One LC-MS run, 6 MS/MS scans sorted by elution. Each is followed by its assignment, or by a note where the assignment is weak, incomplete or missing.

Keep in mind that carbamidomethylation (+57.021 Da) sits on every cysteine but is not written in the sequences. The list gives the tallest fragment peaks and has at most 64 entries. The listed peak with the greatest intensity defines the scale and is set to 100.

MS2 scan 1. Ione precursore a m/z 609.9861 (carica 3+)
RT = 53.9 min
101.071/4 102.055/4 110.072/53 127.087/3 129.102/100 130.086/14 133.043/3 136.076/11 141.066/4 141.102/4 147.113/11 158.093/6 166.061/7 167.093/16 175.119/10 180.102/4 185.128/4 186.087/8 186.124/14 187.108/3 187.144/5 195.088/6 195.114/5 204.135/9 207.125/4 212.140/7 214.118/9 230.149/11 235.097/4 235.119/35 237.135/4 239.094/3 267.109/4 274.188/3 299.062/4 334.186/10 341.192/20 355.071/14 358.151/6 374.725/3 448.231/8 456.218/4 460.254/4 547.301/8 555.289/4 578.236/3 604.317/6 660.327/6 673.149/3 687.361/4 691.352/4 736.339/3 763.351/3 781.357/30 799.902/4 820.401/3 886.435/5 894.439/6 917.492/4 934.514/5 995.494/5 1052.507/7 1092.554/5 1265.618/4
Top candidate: no peptide assigned
Measured neutral mass: 1826.936 Da

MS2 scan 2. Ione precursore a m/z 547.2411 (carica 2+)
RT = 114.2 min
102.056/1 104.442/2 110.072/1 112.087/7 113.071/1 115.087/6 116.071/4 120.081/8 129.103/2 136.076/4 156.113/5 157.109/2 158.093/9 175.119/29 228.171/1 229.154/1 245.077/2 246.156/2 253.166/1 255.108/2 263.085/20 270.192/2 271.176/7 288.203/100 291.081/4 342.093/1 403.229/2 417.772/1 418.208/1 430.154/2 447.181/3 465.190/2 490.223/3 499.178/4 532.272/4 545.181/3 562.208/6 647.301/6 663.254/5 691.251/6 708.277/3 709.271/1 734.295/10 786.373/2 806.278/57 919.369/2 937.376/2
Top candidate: no confident match
Measured neutral mass: 1092.468 Da

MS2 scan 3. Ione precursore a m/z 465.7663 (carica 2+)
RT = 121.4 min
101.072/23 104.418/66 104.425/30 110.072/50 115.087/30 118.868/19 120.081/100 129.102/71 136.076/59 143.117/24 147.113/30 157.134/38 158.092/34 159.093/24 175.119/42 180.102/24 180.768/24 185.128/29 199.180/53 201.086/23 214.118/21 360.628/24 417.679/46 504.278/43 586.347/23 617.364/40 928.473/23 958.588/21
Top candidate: EALLELSR (80%)
Measured neutral mass: 929.518 Da
Ions assigned:
101.072/23[?] 104.418/66[?] 104.425/30[?] 110.072/50[?] 115.087/30[?] 118.868/19[?] 120.081/100[?] 129.102/71[?] 136.076/59[?] 143.117/24[?] 147.113/30[?] 157.134/38[?] 158.092/34[y1-NH3+] 159.093/24[?] 175.119/42[y1+] 180.102/24[?] 180.768/24[?] 185.128/29[?] 199.180/53[?] 201.086/23[b2+] 214.118/21[?] 360.628/24[?] 417.679/46[?] 504.278/43[y4+] 586.347/23[?] 617.364/40[y5+] 928.473/23[?] 958.588/21[?]

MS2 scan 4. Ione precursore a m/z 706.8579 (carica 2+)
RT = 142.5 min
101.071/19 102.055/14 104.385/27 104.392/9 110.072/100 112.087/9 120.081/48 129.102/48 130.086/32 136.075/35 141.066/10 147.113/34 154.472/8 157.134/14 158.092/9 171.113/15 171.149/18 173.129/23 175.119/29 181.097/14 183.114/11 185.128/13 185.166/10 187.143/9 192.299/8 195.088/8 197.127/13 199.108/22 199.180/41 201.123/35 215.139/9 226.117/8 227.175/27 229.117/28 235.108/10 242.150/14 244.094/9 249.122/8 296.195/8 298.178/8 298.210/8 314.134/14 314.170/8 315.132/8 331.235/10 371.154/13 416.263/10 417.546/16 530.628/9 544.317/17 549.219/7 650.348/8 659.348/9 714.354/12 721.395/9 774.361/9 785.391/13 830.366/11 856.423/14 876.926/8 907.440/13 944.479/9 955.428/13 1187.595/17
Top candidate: ISIQDAAGYTM(+15.99)VK (90%)
Measured neutral mass: 1411.701 Da; Residues whose order the peaks leave open: I1-S2, I3-D5, G8-V12
Ions assigned:
101.071/19[immonium Q] 102.055/14[?] 104.385/27[?] 104.392/9[?] 110.072/100[?] 112.087/9[?] 120.081/48[?] 129.102/48[y1-H2O+] 130.086/32[y1-NH3+] 136.075/35[immonium Y] 141.066/10[?] 147.113/34[y1+] 154.472/8[?] 157.134/14[?] 158.092/9[?] 171.113/15[?] 171.149/18[?] 173.129/23[a2+] 175.119/29[?] 181.097/14[?] 183.114/11[b2-H2O+] 185.128/13[?] 185.166/10[?] 187.143/9[?] 192.299/8[?] 195.088/8[?] 197.127/13[?] 199.108/22[?] 199.180/41[?] 201.123/35[b2+] 215.139/9[?] 226.117/8[?] 227.175/27[?] 229.117/28[?] 235.108/10[?] 242.150/14[?] 244.094/9[?] 249.122/8[?] 296.195/8[b3-H2O+] 298.178/8[?] 298.210/8[?] 314.134/14[?] 314.170/8[?] 315.132/8[int(QDA)] 331.235/10[?] 371.154/13[?] 416.263/10[?] 417.546/16[?] 530.628/9[?] 544.317/17[?] 549.219/7[?] 650.348/8[y6-CH4SO+] 659.348/9[?] 714.354/12[y6+] 721.395/9[?] 774.361/9[?] 785.391/13[y7+] 830.366/11[?] 856.423/14[y8+] 876.926/8[?] 907.440/13[?] 944.479/9[?] 955.428/13[?] 1187.595/17[?]
Probably co-isolated: IIAATGLDDGAAIGR/2 at m/z 707.39, with y1+ 175.119, b2+ 227.175, b3+ 298.210, y4+ 416.263, y6+ 544.317, y7+ 659.348, y10+ 944.479, y13+ 1187.595

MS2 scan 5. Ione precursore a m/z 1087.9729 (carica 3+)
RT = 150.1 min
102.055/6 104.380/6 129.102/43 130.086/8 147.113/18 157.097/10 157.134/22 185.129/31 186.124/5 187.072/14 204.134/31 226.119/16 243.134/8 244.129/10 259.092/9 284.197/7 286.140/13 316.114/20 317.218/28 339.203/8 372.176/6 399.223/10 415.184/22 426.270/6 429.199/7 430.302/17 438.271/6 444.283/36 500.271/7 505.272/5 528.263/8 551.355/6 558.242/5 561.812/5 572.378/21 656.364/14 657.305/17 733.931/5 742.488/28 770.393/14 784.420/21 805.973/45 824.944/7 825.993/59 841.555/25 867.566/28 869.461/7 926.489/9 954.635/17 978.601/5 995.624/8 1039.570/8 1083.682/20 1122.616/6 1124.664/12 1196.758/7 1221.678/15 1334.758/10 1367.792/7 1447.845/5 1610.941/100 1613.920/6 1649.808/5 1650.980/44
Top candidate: no reliable match
Measured neutral mass: 3260.897 Da

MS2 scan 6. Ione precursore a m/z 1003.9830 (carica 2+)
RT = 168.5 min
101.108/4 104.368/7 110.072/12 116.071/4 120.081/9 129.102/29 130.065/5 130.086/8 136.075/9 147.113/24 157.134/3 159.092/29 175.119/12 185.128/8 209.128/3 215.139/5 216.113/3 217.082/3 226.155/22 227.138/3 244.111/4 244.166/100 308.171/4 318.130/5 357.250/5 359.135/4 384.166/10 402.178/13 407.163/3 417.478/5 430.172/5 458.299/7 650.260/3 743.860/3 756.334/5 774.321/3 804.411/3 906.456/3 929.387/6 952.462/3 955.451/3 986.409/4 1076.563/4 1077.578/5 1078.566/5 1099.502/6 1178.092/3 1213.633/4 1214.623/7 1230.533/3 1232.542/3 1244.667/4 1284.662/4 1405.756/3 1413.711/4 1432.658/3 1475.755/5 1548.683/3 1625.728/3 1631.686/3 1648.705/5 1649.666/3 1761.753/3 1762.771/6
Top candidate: none found
Measured neutral mass: 2005.951 Da

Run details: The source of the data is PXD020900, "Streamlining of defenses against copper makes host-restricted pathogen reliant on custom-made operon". The sample material stems from Bordetella bronchiseptica. Sample conditions: material: cells; medium: Stainer-Scholte medium. The protein sample was treated with trypsin for digestion. The instrument in this experiment was Q Exactive.